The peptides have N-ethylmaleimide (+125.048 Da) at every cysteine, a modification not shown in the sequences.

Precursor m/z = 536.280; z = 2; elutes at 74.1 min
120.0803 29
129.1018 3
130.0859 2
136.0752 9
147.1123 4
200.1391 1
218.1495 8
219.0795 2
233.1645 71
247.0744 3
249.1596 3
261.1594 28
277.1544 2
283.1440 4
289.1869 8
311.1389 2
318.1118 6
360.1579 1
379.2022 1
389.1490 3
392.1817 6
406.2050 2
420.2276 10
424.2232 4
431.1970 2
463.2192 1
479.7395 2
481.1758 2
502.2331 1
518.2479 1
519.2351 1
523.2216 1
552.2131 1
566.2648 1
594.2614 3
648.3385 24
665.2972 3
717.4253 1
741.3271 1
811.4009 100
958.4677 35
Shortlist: {"IFYLDMAAK": "very high"}
Mods: none
Calculated mass: 1070.5471 Da
Share of listed intensity explained: 95%
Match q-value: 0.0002
Precursor neutral mass: 1070.545 Da
Specificity: one end was not made by the enzyme
Order not fixed by the main ion series: L4-D5
Peak annotations: 120.0803 -> imm F; 129.1018 -> y1-H2O; 130.0859 -> y1-NH3; 136.0752 -> imm Y; 147.1123 -> y1; 200.1391 -> y2-H2O; 218.1495 -> y2; 219.0795 -> internal DM-CO; 233.1645 -> a2; 247.0744 -> internal DM; 249.1596 -> internal YL-CO; 261.1594 -> b2; 277.1544 -> internal YL; 283.1440 -> internal FY-CO; 289.1869 -> y3; 311.1389 -> internal FY; 318.1118 -> internal DMA; 360.1579 -> internal LDM; 389.1490 -> internal DMAA; 392.1817 -> internal YLD; 406.2050 -> y7^2; 420.2276 -> y4; 424.2232 -> b3; 431.1970 -> internal LDMA; 479.7395 -> y8^2; 523.2216 -> internal YLDM; 648.3385 -> y6; 811.4009 -> y7; 958.4677 -> y8

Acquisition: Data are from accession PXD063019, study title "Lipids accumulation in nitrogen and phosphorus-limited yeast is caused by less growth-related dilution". Organisms in this study: Yarrowia lipolytica and Rhodotorula toruloides. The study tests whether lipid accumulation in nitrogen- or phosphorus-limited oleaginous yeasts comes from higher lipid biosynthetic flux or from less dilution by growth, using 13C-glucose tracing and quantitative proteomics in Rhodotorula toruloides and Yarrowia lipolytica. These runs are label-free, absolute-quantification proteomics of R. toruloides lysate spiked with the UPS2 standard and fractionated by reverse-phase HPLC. Experimental condition: strain: IFO0880; material: cells; method: label-free data-dependent acquisition, Orbitrap Fusion Lumos. The sample was digested using trypsin. Which fragmentation method? HCD.